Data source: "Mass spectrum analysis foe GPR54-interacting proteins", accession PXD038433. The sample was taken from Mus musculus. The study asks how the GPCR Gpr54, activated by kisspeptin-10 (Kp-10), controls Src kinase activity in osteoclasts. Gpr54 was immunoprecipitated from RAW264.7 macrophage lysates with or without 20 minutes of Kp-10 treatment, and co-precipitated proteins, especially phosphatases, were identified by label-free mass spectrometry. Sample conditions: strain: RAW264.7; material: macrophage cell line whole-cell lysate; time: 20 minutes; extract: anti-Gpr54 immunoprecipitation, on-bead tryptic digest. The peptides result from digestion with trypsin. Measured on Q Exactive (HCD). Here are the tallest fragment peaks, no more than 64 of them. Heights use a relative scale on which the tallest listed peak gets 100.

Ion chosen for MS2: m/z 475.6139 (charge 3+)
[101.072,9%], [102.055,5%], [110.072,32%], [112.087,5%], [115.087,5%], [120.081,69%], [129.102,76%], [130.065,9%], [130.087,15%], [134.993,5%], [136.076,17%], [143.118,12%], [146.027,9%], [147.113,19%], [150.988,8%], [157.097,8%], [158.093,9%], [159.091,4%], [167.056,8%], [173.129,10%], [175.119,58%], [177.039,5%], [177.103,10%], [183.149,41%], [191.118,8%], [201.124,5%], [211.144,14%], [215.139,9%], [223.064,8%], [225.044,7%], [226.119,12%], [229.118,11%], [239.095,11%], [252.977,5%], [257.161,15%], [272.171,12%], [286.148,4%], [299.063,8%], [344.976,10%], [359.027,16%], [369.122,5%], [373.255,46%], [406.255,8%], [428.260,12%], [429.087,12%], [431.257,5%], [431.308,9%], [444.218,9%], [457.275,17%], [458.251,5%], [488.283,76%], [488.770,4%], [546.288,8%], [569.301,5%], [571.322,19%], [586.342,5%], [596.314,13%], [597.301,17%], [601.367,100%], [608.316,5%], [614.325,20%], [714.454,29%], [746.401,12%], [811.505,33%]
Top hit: (+43.01)-NKTGVAPIIDVVR (45%); or NK(+43.01)TGVAPIIDVVR (15%); or something unlisted (40%)
Precursor neutral mass: 1423.820 Da
Interpreted peaks, taking the likeliest candidate: 601.367 is y5 | 129.102 is int. GV-CO | 488.283 is y4 | 175.119 is y1 | 373.255 is y3 | 183.149 is int. PI-CO | 811.505 is y7 | 714.454 is y6 | 614.325 is b6 | 597.301 is b6-NH3 | 257.161 is y2-NH3 | 211.144 is int. PI | 596.314 is b6-H2O | 229.118 is int. ID | 444.218 is b4 | 158.093 is y1-NH3 | 157.097 is int. GV | 406.255 is y7++ | 201.124 is int. ID-CO | 112.087 is R-NH3 immonium | 286.148 is b2